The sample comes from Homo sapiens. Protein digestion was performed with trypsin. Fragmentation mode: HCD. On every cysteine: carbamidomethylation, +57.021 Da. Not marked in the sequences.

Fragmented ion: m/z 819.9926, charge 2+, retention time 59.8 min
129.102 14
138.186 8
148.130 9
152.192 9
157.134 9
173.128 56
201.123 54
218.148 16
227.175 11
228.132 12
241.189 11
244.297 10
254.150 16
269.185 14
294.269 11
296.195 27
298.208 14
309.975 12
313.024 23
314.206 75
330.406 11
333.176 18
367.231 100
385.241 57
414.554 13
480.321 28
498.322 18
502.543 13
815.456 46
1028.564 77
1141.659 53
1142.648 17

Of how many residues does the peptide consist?
16 residues.

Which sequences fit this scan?
#1 SLLALINVLNALADAK - almost certain, 99%

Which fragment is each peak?
m/z 218.148: y(2)
m/z 333.176: y(3)
m/z 815.456: y(8)
m/z 1028.564: y(10)
m/z 1141.659: y(11)
m/z 201.123: b(2)
m/z 314.206: b(3)
m/z 385.241: b(4)
m/z 498.322: b(5)
m/z 129.102: y(1)-H2O
m/z 296.195: b(3)-H2O
m/z 367.231: b(4)-H2O
m/z 480.321: b(5)-H2O
m/z 173.128: a(2)
m/z 227.175: internal-LL
m/z 228.132: internal-IN
m/z 298.208: internal-LLA

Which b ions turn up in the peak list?
b2, b3, b4 and b5.

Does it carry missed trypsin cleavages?
None were missed.

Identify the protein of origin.
Kinesin-like protein KIF18B (KIF18B, Q86Y91), residues 280 to 295.

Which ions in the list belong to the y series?
y2, y3, y8, y10 and y11.